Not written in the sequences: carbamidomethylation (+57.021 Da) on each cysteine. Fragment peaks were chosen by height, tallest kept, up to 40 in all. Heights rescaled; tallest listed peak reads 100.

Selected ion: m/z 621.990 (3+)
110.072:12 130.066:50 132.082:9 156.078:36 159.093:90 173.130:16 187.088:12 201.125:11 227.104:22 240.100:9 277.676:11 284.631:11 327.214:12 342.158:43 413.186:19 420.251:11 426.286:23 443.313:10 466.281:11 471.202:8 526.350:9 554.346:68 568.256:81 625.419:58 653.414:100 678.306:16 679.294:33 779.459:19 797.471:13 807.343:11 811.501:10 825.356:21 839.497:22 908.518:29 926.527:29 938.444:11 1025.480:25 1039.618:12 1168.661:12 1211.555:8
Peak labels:
y(1): 156.078
y(2): 342.158
y(3): 471.202
y(4): 568.256
y(4)(2+): 284.631
y(6): 825.356
y(6)(2+): 413.186
y(7): 938.444
y(8): 1025.480
y(9): 1211.555
b(3): 327.214
b(4): 426.286
b(5): 554.346
b(5)(2+): 277.676
b(6): 653.414
b(7): 839.497
b(7)(2+): 420.251
b(8): 926.527
b(9): 1039.618
b(10): 1168.661
y(5)-18: 678.306
y(5)-17: 679.294
y(6)-18: 807.343
b(8)-18: 908.518
a(5): 526.350
a(6): 625.419
a(7): 811.501
internal SL-28: 173.130
internal SL: 201.125
internal PE: 227.104
Imm-H: 110.072
Imm-W: 159.093
Top hit: RGLVQVWSLEQPEWH
How sure: 0.90
Could also be: none in contention
Formula: C86H126N24O23
Calculated mass: 1862.9428 Da
Explained intensity: 87%
Backbone bonds with an ion: 12 of 14
Species: Homo sapiens
Order taken from the database: R1-L3

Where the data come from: Source species: Homo sapiens. Fragmentation method: HCD.